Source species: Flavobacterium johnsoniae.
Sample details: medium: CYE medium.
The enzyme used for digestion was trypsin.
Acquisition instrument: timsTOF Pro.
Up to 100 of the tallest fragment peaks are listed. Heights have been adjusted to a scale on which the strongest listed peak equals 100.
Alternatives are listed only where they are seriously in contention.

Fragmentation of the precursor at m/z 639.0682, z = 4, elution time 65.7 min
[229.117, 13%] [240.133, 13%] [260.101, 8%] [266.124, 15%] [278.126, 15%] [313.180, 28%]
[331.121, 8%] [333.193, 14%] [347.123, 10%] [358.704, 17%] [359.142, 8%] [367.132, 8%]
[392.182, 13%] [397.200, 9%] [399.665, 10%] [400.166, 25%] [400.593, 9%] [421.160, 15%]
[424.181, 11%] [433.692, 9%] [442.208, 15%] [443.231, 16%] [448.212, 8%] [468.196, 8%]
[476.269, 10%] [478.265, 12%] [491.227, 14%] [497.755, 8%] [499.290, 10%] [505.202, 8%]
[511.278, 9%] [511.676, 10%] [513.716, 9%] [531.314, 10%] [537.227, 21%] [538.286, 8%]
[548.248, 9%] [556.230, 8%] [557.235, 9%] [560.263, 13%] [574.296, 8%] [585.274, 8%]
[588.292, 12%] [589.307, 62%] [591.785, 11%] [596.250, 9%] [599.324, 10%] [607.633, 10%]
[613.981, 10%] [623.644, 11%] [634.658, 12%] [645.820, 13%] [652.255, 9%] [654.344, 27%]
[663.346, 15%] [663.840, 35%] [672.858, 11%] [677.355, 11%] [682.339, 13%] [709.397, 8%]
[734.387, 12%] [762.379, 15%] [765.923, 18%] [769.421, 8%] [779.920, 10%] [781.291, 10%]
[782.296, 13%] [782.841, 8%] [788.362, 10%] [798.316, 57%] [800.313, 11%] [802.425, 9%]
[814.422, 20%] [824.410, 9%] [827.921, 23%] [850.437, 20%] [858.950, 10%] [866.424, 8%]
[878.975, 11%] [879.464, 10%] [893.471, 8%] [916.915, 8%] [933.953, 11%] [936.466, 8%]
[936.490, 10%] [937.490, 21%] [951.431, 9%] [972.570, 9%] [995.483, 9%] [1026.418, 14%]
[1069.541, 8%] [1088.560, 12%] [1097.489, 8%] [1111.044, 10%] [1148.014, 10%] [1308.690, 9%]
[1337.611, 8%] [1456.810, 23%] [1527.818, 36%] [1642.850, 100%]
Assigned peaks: 333.193 -> y2 | 589.307 -> y5 | 802.425 -> y7 | 1456.810 -> y13 | 1527.818 -> y14 | 1642.850 -> y15 | 468.196 -> b4 | 798.316 -> b7 | 399.665 -> b7(2+) | 1026.418 -> b9 | 513.716 -> b9(2+) | 1097.489 -> b10 | 762.379 -> b14(2+) | 1111.044 -> b21(2+) | 1069.541 -> y10-18 | 599.324 -> y11-18(2+) | 663.346 -> y12-18(2+) | 663.840 -> y12-17(2+) | 537.227 -> b5-18 | 781.291 -> b7-17 | 505.202 -> b9-17(2+)
Proposed peptide: MAHQSQDLDAIQKGLDNVNAAWK
Chance of being right: 0.90
Not ruled out: none found
Formula: C109H173N33O36S; Error: -0.2 ppm; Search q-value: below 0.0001; Protein: Chaperone protein DnaK (dnaK, A5FGL1); Residues: 568-590; Species: Flavobacterium johnsoniae; Measured neutral mass: 2552.244 Da; Residues whose order the peaks leave open: M1-Q4, S5-D7, I11-G14, L15-D16, N17-V18, N19-A21, W22-K23